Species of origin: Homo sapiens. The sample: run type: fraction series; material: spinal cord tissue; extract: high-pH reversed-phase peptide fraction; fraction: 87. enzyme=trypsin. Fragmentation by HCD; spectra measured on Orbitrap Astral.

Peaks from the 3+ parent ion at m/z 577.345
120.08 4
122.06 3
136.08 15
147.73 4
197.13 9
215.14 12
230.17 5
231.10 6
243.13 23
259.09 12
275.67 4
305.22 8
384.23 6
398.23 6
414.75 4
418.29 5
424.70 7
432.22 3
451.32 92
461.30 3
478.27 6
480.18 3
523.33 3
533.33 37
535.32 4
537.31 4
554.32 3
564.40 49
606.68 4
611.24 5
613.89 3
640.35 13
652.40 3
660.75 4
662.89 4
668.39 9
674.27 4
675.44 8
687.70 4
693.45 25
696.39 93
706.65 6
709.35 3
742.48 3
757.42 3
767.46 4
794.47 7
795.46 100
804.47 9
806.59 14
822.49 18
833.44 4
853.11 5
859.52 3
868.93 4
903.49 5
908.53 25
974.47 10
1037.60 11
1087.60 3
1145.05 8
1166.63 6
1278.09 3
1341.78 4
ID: [TMTpro]-LDYVLEELK[TMTpro]
How sure: 0.99
Modified residues: a TMTpro tag on the N-terminus and a TMTpro tag on K9 | Elemental formula: C68[13C]14H134N12[15N]4O23 | Monoisotopic mass: 1729.0159 Da | Source protein: Proline dehydrogenase 1, mitochondrial (PRODH, O43272) | Species: Homo sapiens | Termini: one end was not made by the enzyme
Fragment assignments: 451.32 y1, 564.40 y2, 693.45 y3, 822.49 y4, 418.29 b1, 533.33 b2, 696.39 b3, 795.46 b4, 908.53 b5, 1166.63 b7, 675.44 y3-H2O, 804.47 y4-H2O, 668.39 a3, 767.46 a4, 215.14 int. LE-CO, 231.10 int. EE-CO, 243.13 int. LE, 259.09 int. EE, 136.08 immonium Y